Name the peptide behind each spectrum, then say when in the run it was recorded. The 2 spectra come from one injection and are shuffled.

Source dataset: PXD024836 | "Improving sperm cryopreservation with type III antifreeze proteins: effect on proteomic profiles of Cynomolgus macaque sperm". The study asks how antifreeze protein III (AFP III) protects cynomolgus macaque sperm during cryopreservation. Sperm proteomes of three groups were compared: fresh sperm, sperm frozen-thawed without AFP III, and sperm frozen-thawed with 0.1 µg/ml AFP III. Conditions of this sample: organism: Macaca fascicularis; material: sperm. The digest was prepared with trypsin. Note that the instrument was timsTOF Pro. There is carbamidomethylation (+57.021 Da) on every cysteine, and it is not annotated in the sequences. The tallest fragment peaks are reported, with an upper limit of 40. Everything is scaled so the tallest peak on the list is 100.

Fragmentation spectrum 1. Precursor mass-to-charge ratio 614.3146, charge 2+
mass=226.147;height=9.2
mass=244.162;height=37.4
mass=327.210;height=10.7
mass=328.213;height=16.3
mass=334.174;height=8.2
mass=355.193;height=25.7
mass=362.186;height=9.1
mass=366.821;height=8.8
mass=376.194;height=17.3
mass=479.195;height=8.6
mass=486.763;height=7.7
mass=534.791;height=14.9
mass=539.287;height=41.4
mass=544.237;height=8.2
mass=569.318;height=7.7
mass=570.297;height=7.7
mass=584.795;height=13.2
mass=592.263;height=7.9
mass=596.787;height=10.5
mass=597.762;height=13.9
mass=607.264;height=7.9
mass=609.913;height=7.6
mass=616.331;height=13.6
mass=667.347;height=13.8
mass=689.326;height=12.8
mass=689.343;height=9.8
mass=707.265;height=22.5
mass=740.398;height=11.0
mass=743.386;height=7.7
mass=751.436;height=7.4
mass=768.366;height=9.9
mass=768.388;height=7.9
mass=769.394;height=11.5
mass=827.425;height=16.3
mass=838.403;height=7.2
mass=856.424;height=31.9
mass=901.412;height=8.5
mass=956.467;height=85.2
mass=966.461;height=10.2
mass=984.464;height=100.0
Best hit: GIRPDQTSEPK
Match probability: 0.99
Ion assignments: 244.162 y(2) | 689.343 y(6) | 901.412 y(8) | 327.210 b(3) | 539.287 b(5) | 667.347 b(6) | 334.174 b(6)^2+ | 768.388 b(7) | 984.464 b(9) | 355.193 y(3)-H2O | 376.194 b(7)-NH3^2+ | 838.403 b(8)-NH3 | 966.461 b(9)-H2O | 740.398 a(7) | 956.467 a(9)
Recorded at 29.0 min

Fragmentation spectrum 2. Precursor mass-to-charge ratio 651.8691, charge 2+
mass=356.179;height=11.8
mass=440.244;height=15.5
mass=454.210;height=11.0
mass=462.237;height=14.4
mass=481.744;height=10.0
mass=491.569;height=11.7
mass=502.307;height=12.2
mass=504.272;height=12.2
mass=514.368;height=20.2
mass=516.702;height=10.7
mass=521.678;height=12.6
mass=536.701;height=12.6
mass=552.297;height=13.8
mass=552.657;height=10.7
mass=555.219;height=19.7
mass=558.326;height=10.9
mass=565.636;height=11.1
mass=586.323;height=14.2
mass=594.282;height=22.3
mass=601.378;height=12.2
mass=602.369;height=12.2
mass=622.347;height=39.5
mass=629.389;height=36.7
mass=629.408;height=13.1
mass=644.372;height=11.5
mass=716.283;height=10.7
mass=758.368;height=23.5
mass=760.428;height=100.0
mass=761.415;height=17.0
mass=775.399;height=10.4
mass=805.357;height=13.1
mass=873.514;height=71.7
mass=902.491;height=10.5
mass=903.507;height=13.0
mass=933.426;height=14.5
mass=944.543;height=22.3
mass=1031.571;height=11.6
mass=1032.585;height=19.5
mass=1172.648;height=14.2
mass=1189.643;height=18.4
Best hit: IGTSAIMDLLLR
Match probability: 0.99
Ion assignments: 514.368 y(4) | 629.389 y(5) | 760.428 y(6) | 873.514 y(7) | 944.543 y(8) | 1031.571 y(9) | 1189.643 y(11) | 586.323 y(11)-H2O^2+
Recorded at 75.7 min